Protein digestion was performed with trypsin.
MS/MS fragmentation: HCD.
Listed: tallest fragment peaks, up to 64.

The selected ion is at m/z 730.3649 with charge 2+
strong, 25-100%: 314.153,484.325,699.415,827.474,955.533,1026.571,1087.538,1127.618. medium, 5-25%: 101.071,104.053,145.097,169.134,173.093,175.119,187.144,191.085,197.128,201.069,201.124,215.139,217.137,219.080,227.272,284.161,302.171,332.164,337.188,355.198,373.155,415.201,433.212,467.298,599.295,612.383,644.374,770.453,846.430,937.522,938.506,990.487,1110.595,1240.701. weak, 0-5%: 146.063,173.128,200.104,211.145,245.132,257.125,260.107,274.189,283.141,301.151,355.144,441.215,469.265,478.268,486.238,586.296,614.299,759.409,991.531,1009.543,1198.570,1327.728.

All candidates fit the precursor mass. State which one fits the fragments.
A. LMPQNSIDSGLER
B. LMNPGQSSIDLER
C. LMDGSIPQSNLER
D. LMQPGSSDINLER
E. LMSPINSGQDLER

Option D, LMQPGSSDINLER.

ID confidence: 0.99
Identified fragments: 101.07 (immonium Q), 104.05 (immonium M), 175.12 (y1), 217.14 (a2), 245.13 (b2), 599.30 (y11-18^2+), 614.30 (b6), 644.37 (y5), 759.41 (y6), 846.43 (y7), 990.49 (y9), 1087.54 (y10), 1198.57 (y11-17)
Another precursor seems to contribute: MSLTAQGASQPLVR (2+, m/z 729.89): 219.08 (b2), 274.19 (y2), 332.16 (b3), 433.21 (b4), 484.33 (y4), 612.38 (y5), 699.42 (y6), 770.45 (y7), 827.47 (y8), 955.53 (y9), 1026.57 (y10), 1127.62 (y11), 1240.70 (y12), 1327.73 (y13)